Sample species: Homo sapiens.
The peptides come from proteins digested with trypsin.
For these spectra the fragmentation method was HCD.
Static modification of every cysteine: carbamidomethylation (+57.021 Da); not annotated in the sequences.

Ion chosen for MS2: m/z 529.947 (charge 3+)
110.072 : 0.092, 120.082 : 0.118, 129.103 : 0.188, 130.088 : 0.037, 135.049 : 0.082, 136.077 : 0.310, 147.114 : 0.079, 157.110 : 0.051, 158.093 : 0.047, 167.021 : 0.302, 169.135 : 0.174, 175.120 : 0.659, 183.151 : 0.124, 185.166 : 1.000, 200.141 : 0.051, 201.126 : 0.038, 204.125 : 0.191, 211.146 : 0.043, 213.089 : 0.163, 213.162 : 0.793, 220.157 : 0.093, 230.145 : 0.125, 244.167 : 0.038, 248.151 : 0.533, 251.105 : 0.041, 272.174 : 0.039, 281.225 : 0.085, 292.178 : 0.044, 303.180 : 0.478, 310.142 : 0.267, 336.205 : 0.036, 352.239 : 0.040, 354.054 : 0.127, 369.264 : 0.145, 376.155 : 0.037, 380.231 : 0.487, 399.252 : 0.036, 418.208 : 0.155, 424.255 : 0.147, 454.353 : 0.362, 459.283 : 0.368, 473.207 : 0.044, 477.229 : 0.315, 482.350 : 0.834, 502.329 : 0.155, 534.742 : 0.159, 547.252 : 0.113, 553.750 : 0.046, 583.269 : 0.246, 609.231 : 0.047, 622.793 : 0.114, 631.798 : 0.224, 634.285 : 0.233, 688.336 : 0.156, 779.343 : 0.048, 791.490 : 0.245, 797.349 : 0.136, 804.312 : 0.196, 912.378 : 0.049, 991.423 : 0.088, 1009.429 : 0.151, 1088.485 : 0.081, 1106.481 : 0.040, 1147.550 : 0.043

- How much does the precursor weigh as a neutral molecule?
  1586.819 Da, found by subtracting 1.00728 from the m/z and multiplying the difference by 3.

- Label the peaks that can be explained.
  175.120 [y1+]; 303.180 [y3+]; 418.208 [y4+]; 547.252 [y5+]; 634.285 [y6+]; 797.349 [y7+]; 912.378 [y8+]; 1009.429 [y9+]; 1106.481 [y10+]; 553.750 [y10++]; 369.264 [b3+]; 482.350 [b4+]; 791.490 [b7+]; 157.110 [y1-H2O+]; 158.093 [y1-NH3+]; 779.343 [y7-H2O+]; 991.423 [y9-H2O+]; 120.082 [b2-NH3++]; 352.239 [b3-NH3+]; 454.353 [a4+]; 310.142 [int. PPD]; 376.155 [int. PDY]; 473.207 [int. PPDY]; 136.077 [Imm-Y]

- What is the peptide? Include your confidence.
  RVLLPPDYSEDGAR [99%]